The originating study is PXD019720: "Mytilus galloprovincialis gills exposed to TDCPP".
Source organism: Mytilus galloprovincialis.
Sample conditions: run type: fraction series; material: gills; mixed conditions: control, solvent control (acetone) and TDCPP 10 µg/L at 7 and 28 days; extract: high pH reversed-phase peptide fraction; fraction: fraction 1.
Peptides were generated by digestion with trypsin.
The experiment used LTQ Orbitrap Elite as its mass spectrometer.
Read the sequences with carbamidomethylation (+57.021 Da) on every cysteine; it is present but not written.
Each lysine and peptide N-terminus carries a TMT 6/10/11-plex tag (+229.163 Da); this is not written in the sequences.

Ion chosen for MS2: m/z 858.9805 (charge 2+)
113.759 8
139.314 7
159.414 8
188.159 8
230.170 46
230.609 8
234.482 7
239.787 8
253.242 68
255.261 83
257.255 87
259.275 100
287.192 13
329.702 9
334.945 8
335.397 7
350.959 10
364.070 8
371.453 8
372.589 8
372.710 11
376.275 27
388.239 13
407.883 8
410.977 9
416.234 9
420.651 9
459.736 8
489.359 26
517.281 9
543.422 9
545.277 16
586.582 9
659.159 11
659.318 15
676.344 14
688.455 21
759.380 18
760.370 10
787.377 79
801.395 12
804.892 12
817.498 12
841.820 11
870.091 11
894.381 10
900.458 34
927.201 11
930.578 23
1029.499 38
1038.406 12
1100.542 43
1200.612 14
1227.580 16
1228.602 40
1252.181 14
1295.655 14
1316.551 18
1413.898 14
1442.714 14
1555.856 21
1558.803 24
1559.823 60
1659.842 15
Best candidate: GEENQIEAQIK
Estimated confidence: 99%
Modifications: only the fixed ones | Chemical formula: C68[13C]8H127N17[15N]2O25 | Precursor mass error: +0.3 ppm | Intensity explained: 37% | Bonds covered: 10 of 10 | Protein: T-complex protein 1 subunit theta (MGAL_10B079740, A0A8B6CDY5) | Organism: Mytilus galloprovincialis | Precursor neutral mass: 1715.946 Da
Assigned peaks: intact tag at 230.170, b1 at 287.192, y1 at 376.275, a2 at 388.239, b2 at 416.234, y2 at 489.359, a3 at 517.281, b3 at 545.277, b4 at 659.318, y4 at 688.455, a5 at 759.380, b5 at 787.377, y5 at 817.498, b6 at 900.458, y6 at 930.578, b7 at 1029.499, b8 at 1100.542, a9 at 1200.612, b9 at 1228.602